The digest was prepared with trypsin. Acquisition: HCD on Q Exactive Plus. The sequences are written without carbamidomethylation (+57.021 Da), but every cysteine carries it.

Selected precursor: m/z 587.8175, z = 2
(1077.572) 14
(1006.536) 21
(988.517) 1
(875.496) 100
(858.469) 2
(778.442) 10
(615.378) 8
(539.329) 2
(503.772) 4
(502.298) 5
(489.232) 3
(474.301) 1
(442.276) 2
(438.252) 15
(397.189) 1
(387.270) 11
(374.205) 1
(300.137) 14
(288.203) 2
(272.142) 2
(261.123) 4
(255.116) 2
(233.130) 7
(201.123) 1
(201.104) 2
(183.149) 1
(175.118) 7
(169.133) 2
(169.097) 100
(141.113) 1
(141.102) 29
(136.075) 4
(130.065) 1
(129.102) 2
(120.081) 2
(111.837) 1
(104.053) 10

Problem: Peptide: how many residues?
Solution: The peptide is 10 residues long.

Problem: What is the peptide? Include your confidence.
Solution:
#1 PAMPYLDVIR	confident, 99%

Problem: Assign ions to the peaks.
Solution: imm(M) (104.053) | imm(Y) (136.075) | a2 (141.102) | b2 (169.097) | y1 (175.118) | PY-CO internal (233.130) | PY internal (261.123) | a3 (272.142) | y2 (288.203) | b3 (300.137) | PYL internal (374.205) | y3 (387.270) | b4 (397.189) | y7(2+) (438.252) | PYLD internal (489.232) | y4 (502.298) | y8(2+) (503.772) | y5 (615.378) | y6 (778.442) | y7-NH3 (858.469) | y7 (875.496) | y8-H2O (988.517) | y8 (1006.536) | y9 (1077.572)

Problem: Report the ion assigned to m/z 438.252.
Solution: mz=438.252; ion=y7(2+); description=the last 7 residues (PYLDVIR), charge 2+

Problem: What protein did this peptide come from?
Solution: Delta-aminolevulinic acid dehydratase (AXG93_2960s1030, A0A176W9Z2), residues 370 to 379 (not unique: other genes encoding it, 1).

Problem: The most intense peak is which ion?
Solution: m/z 875.496 = y7; the last 7 residues (PYLDVIR), charge 1+.